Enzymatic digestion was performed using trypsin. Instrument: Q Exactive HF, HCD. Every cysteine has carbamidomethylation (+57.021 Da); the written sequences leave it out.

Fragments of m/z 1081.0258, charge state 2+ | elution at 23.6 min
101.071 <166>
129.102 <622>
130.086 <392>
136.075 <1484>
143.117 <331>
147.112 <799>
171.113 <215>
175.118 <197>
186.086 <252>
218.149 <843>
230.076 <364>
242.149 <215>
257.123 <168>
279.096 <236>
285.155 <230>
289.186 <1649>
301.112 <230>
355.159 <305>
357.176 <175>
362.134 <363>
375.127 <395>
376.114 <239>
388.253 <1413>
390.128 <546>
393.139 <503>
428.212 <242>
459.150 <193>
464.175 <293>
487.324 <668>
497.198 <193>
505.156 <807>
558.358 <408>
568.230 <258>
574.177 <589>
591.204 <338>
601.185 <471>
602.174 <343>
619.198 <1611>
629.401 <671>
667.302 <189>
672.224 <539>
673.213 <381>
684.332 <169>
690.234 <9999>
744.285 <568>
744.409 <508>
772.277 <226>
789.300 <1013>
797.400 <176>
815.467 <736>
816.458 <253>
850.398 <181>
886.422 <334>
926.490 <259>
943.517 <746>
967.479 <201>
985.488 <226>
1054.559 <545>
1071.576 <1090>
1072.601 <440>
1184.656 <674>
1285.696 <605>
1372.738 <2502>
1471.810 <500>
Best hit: (-17.03)-QDYDNAVSTLQQADAAVVAAK (confidence 99%)
Mods: cyclisation to pyroglutamate on the N-terminus | Monoisotopic mass: 2160.0335 Da | Intensity explained: 86% | Bond coverage: 17 of 20 | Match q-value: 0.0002
Fragment ions:
* 147.112 = y1
* 218.149 = y2
* 289.186 = y3
* 388.253 = y4
* 487.324 = y5
* 558.358 = y6
* 629.401 = y7
* 815.467 = y9
* 943.517 = y10
* 1071.576 = y11
* 1184.656 = y12
* 1285.696 = y13
* 1372.738 = y14
* 1471.810 = y15
* 390.128 = b3
* 505.156 = b4
* 619.198 = b5
* 690.234 = b6
* 789.300 = b7
* 129.102 = y1-H2O
* 130.086 = y1-NH3
* 926.490 = y10-NH3
* 1054.559 = y11-NH3
* 601.185 = b5-H2O
* 602.174 = b5-NH3
* 672.224 = b6-H2O
* 673.213 = b6-NH3
* 772.277 = b7-NH3
* 362.134 = a3
* 591.204 = a5
* 143.117 = internal AV-CO
* 171.113 = internal AV
* 186.086 = internal NA
* 230.076 = internal DN
* 242.149 = internal LQ
* 257.123 = internal QQ
* 279.096 = internal DY
* 285.155 = internal NAV
* 301.112 = internal DNA
* 357.176 = internal DAAV
* 393.139 = internal YDN
* 464.175 = internal YDNA
* 101.071 = immonium Q
* 136.075 = immonium Y